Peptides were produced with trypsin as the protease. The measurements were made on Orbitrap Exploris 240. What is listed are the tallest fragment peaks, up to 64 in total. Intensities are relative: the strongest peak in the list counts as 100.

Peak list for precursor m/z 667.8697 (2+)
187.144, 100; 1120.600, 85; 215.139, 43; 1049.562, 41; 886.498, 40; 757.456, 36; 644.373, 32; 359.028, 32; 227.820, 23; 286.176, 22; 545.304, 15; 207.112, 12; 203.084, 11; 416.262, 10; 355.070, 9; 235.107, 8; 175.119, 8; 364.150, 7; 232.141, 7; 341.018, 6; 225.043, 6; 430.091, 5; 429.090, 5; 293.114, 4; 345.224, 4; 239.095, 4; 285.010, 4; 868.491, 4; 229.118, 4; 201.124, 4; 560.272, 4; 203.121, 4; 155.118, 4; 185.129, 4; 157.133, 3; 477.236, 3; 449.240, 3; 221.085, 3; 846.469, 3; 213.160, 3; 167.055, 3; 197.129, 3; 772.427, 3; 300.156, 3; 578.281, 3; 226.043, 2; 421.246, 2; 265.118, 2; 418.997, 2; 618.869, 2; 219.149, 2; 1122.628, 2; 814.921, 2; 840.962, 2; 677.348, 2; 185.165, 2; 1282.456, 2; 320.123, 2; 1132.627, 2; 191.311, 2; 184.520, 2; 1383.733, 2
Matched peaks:
* 175.119 = y1+
* 232.141 = y2+
* 345.224 = y3+
* 416.262 = y4+
* 545.304 = y5+
* 644.373 = y6+
* 757.456 = y7+
* 886.498 = y8+
* 1049.562 = y9+
* 1120.600 = y10+
* 215.139 = b2+
* 286.176 = b3+
* 449.240 = b4+
* 578.281 = b5+
* 868.491 = y8-H2O+
* 197.129 = b2-H2O+
* 560.272 = b5-H2O+
* 772.427 = b7-H2O+
* 187.144 = a2+
* 421.246 = a4+
* 157.133 = internal IA-CO
* 185.129 = internal IA
* 185.165 = internal IV-CO
* 201.124 = internal VE-CO
* 207.112 = internal AY-CO
* 213.160 = internal IV
* 229.118 = internal VE
* 235.107 = internal AY
* 265.118 = internal YE-CO
* 293.114 = internal YE
* 300.156 = internal VEA
* 364.150 = internal AYE
* 477.236 = internal IAYE
Leading candidate: TIAYEIVEALGR (0.99)
Molecular formula: C60H99N15O19
Calculated monoisotopic mass: 1333.7242 Da
Matched intensity: 78%
Bond coverage: 10 of 11
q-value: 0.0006
Order not shown by the fragments: T1-I2